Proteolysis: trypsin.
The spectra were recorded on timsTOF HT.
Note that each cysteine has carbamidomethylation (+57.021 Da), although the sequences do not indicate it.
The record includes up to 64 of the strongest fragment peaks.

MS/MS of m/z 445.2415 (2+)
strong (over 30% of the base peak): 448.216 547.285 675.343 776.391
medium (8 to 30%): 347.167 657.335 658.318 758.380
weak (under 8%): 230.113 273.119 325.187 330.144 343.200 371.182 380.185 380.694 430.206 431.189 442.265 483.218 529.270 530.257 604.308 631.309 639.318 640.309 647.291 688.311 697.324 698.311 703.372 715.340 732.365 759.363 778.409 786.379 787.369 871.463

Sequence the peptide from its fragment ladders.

The precursor m/z of 445.2415 at charge 2+ translates to a neutral mass of 888.468 Da.

Stepping through the y ions from the C-terminus, beginning from water plus a proton (19.018):
y 347.167: +328.149 = a stretch that the mass alone does not identify
y 448.216: +101.049 = T
y 547.285: +99.069 = V
y 675.343: +128.058 = Q
y 776.391: +101.048 = T
Interval from the last y ion to the full peptide (MH+): 113.08 = L/I

b series | from N-terminus | start H+ (1.007):
b 343.200: +342.193 = maybe R + W; order not shown
b 442.265: +99.065 = V

Putting the steps together: LTQVT(328.149 Da). This is not a full sequence. Any L could be I.

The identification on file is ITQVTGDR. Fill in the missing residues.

328.149: GDR, 328.150 by calculation
The whole peptide comes to 888.466 Da, against 888.468 measured.

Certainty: 0.99
Assignments:
230.113  internal TQ
273.119  y2-NH3
325.187  b3-H2O
330.144  y3-NH3
343.200  b3
347.167  y3
380.185  y7-NH3(2+)
430.206  y4-H2O
431.189  y4-NH3
442.265  b4
448.216  y4
529.270  y5-H2O
530.257  y5-NH3
547.285  y5
657.335  y6-H2O
658.318  y6-NH3
675.343  y6
758.380  y7-H2O
759.363  y7-NH3
776.391  y7